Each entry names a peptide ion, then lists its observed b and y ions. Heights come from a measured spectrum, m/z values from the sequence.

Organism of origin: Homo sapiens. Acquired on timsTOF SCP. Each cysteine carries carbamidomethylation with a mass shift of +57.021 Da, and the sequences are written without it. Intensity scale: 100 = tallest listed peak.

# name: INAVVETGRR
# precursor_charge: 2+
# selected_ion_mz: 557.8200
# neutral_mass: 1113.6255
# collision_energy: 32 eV
mass	intensity	ion
887.506	100	y8
489.289	88	y4
398.240	62	b4
299.171	60	b3
1001.549	58	y9
228.134	55	b2
816.469	40	y7
717.400	37	y6
940.521	37	b9
497.308	36	b5
727.398	15	b7
618.332	5	y5

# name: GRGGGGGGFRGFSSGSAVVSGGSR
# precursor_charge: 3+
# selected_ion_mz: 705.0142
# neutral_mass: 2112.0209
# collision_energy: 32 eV
mass	intensity	ion
893.435	100	y20^2+
819.432	82	y9
463.226	65	y5
562.294	63	y6
705.858	54	y15^2+
661.363	53	y7
703.327	52	b9
726.840	51	b17^2+
430.218	47	b10^2+
599.297	29	y13^2+

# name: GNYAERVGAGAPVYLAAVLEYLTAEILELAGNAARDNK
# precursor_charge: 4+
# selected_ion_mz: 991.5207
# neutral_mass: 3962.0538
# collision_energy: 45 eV
mass	intensity	ion
759.889	100	b15^2+
757.402	67	y14^2+
703.347	65	b14^2+
830.926	61	b17^2+
488.236	54	b10^2+
843.444	54	y16^2+
335.135	53	b3
1384.754	51	y13
1102.582	47	y20^2+
899.987	46	y17^2+
1029.544	44	y10
1046.501	44	b11
523.754	44	b11^2+
1046.039	43	y19^2+
1223.153	40	y23^2+
376.183	38	y3
795.407	37	b16^2+
916.460	37	y9
621.815	35	b13^2+
981.518	35	y18^2+
845.422	34	y8
532.284	32	y4
1242.623	31	b13
1271.670	31	y12
1187.634	30	y22^2+
1361.227	28	y25^2+
880.460	28	b18^2+
406.172	27	b4
535.215	27	b5
1152.116	26	y21^2+
792.921	26	y15^2+
918.443	25	b9
1001.523	24	b20^2+
603.321	23	y5
572.281	23	b12^2+
975.464	23	b10
691.316	22	b6
674.358	21	y6
847.406	18	b8
1513.797	18	y14
788.401	16	y7
790.384	14	b7

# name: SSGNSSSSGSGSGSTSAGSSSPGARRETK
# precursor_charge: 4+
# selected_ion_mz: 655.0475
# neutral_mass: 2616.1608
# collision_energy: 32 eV
mass	intensity	ion
695.855	100	y14^2+
962.459	94	y21^2+
652.339	81	y13^2+
433.168	71	b5
982.371	71	b12
890.433	71	y19^2+
346.136	69	b4
616.821	65	y12^2+
746.379	60	y15^2+
933.949	47	y20^2+
895.339	41	b11
838.317	29	b10
1314.504	28	b16
607.232	26	b7
818.406	13	y17^2+

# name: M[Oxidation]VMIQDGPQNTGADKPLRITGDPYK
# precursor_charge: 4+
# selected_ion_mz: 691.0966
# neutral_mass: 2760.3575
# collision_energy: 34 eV
mass	intensity	ion
407.229	100	y3
816.441	78	y15^2+
765.917	77	y14^2+
701.888	55	y12^2+
644.375	54	y11^2+
1072.043	48	y20^2+
580.327	42	y10^2+
310.176	40	y2
397.208	38	y7^2+
737.407	36	y13^2+
1120.562	35	b21^2+
873.463	35	y16^2+
378.152	34	b3
937.492	34	y17^2+
619.294	32	b5
986.018	31	y18^2+
793.409	30	y7
1016.454	27	b9
1014.529	27	y19^2+
734.321	24	b6
522.256	24	y4
1287.742	23	y11
491.236	20	b4
791.343	19	b7
247.111	4	b2

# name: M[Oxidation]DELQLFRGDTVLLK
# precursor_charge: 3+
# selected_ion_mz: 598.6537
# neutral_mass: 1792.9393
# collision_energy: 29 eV
mass	intensity	ion
263.070	100	b2
524.811	93	y9^2+
581.353	65	y10^2+
701.924	65	y12^2+
645.382	60	y11^2+
451.277	58	y8^2+
823.959	55	y14^2+
392.112	53	b3
745.445	45	y7
525.258	43	b8^2+
661.806	40	b11^2+
611.282	39	b10^2+
766.446	35	y13^2+
688.424	32	y6
260.197	32	y2
505.196	26	b4
573.397	12	y5
1289.758	9	y11

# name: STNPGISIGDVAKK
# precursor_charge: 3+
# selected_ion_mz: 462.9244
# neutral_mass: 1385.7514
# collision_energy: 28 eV
mass	intensity	ion
309.184	100	y6^2+
409.243	98	y8^2+
617.362	94	y6
542.822	92	y11^2+
817.478	86	y8
365.727	84	y7^2+
570.288	84	b6
346.245	82	y3
657.320	73	b7
275.208	70	y2
457.204	69	b5
560.340	53	y5
650.367	47	y13^2+
730.446	46	y7
987.583	37	y10
445.313	36	y4
1084.636	31	y11
494.295	27	y10^2+
930.562	18	y9

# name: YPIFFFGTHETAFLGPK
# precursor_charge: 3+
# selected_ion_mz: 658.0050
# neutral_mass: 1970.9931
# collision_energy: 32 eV
mass	intensity	ion
799.904	100	y14^2+
726.370	39	y13^2+
779.872	38	b13^2+
632.377	34	y6
904.972	32	y16^2+
500.267	32	y9^2+
856.446	27	y15^2+
670.819	27	b11^2+
652.835	27	y12^2+
374.207	26	b3
521.276	24	b4
301.187	24	y3
550.790	23	y10^2+
706.338	23	b12^2+
733.424	23	y7
579.301	22	y11^2+
414.271	19	y4
815.413	19	b6
1304.663	17	y12
561.340	16	y5
864.925	16	b15^2+
668.344	15	b5
1100.573	12	y10
862.467	11	y8
973.482	7	b8
1157.595	6	y11
1451.732	5	y13
620.295	2	b10^2+

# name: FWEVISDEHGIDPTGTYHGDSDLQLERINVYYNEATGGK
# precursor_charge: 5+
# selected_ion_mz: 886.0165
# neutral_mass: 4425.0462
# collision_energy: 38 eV
mass	intensity	ion
334.155	100	b2
664.828	41	y12^2+
675.350	36	b5
562.266	28	b4
676.326	24	y7
463.198	22	b3
762.382	21	b6
839.389	21	y8
1400.662	17	y25^2+
1085.542	15	y19^2+
1171.567	7	y21^2+
261.156	3	y3

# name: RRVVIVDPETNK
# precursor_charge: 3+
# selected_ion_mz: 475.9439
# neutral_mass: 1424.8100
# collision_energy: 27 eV
mass	intensity	ion
532.814	100	b9^2+
640.359	94	b11^2+
419.767	82	b7^2+
635.362	77	y11^2+
588.299	69	y5
362.203	58	y3
468.293	53	b8^2+
624.430	46	b5